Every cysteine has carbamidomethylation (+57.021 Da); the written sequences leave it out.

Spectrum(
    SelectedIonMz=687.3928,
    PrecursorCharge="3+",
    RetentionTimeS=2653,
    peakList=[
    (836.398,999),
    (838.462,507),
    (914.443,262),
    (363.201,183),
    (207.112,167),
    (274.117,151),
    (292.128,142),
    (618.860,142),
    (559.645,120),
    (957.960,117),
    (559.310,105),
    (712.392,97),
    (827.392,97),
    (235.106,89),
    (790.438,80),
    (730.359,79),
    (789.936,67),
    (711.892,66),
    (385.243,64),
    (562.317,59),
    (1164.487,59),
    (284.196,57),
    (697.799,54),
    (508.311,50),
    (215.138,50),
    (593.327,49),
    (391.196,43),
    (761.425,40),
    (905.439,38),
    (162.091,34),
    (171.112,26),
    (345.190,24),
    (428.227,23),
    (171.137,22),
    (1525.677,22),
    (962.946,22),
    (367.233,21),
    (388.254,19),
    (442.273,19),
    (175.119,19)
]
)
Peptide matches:
  GLLTPGVADLGPGGISGRPVAR, probability 0.90
PTMs: none
Formula: C90H154N28O27
Mass error: +1.3 ppm
Matched intensity: 34%
Measured neutral mass: 2059.157 Da
Peptide ends: one end was not made by the enzyme
Order not shown by the fragments: G1-L2, A8-D9, G11-R18, P19-A21
Annotated peaks:
175.119,y1
442.273,y4
562.317,y12^2
618.860,y13^2
711.892,y15^2
761.425,y16^2
789.936,y17^2
838.462,y18^2
171.112,b2
284.196,b3
385.243,b4
363.201,y7-17^2
367.233,b4-18
712.392,y15^2 M+1
790.438,y17^2 M+1

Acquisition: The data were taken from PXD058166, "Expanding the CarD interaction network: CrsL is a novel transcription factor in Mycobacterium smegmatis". The origin of the sample is Mycolicibacterium smegmatis. Sample details: material: cells; genotype: ApeB-FLAG; treatment: anhydrotetracycline induction; dose: 10 ng/mL anhydrotetracycline; time: stationary phase (24 h); medium: Middlebrook 7H9 with 0.2% glycerol and 0.05% Tween 80; extract: anti-FLAG immunoprecipitation eluate. The peptides come from proteins digested with trypsin. Fragmentation was carried out by HCD, with Orbitrap Fusion Lumos as the instrument.